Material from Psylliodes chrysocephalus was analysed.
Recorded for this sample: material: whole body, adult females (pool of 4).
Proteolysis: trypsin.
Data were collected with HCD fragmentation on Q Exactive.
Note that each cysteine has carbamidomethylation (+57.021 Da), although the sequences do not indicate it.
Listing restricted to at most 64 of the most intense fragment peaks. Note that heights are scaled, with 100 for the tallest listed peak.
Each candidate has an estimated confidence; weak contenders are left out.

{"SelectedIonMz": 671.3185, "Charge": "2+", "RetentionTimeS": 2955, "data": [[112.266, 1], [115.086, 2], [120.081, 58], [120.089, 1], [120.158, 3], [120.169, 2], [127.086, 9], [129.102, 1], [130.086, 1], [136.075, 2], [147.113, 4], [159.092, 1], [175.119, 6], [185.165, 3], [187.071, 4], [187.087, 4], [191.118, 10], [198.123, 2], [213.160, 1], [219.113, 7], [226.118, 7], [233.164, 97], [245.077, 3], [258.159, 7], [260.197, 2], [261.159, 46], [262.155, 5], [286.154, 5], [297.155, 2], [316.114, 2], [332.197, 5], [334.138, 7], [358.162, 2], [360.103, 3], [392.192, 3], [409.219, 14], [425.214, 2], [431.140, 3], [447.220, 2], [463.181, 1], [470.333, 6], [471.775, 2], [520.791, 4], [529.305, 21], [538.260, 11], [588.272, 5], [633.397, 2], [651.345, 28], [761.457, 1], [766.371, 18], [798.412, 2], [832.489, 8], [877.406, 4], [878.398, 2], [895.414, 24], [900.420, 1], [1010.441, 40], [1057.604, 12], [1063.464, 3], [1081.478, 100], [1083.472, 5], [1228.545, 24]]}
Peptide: IFADEDLEFSR
Confidence in the match: very high
Modified residues: none | Elemental formula: C60H88N14O21 | Precursor error: -1.8 ppm | Cleavages seen: 9 of 10 | Protein match: Uncharacterized protein (PSYICH_LOCUS12260, A0A9P0GKL5) | Precursor neutral mass: 1340.622 Da
Annotated peaks:
175.119	y1
409.219	y3
538.260	y4
651.345	y5
766.371	y6
895.414	y7
1010.441	y8
1081.478	y9
1228.545	y10
261.159	b2
332.197	b3
447.220	b4
392.192	y3-NH3
877.406	y7-H2O
1063.464	y9-H2O
233.164	a2
187.071	AD internal
191.118	FA-CO internal
219.113	FA internal
245.077	DE internal
316.114	ADE internal
334.138	FAD internal
358.162	EDL internal
360.103	DED internal
431.140	ADED internal
463.181	FADE internal
120.081	Imm-F